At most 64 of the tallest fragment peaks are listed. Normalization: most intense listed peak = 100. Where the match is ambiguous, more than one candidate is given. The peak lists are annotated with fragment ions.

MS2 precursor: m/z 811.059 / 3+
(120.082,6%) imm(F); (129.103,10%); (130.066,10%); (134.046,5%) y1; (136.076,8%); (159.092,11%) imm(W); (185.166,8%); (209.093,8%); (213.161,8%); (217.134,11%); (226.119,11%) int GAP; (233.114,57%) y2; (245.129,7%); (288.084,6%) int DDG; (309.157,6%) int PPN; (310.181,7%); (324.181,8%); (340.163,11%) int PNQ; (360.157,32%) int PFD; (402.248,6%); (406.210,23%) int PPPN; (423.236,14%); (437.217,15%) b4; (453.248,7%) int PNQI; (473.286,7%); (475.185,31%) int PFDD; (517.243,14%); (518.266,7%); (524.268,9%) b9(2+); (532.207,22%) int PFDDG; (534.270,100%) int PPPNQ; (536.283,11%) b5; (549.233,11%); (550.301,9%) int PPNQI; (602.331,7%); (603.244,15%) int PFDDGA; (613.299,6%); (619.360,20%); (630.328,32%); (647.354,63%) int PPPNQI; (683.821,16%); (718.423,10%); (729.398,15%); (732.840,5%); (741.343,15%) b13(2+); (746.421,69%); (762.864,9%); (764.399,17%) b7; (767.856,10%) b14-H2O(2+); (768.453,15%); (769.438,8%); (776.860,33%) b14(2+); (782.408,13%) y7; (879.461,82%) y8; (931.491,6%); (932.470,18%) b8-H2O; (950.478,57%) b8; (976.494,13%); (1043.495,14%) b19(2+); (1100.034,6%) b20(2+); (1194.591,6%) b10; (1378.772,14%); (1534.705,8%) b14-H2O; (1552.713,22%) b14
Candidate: EGIHVLDWPFDDGAPPPNQIVD
Est. probability: 0.99
Modifications: none
Chemical formula: C111H159N27O35
Bonds covered: 12 of 21
Source protein: Protein tyrosine phosphatase type IVA 2 (PTP4A2, Q12974)
Species: Homo sapiens
Precursor neutral mass: 2430.155 Da
Order not shown by the fragments: E1-H4, L6-D7, D11-G13, P16-Q19

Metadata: organism=Homo sapiens. The technique used to fragment the peptides was HCD.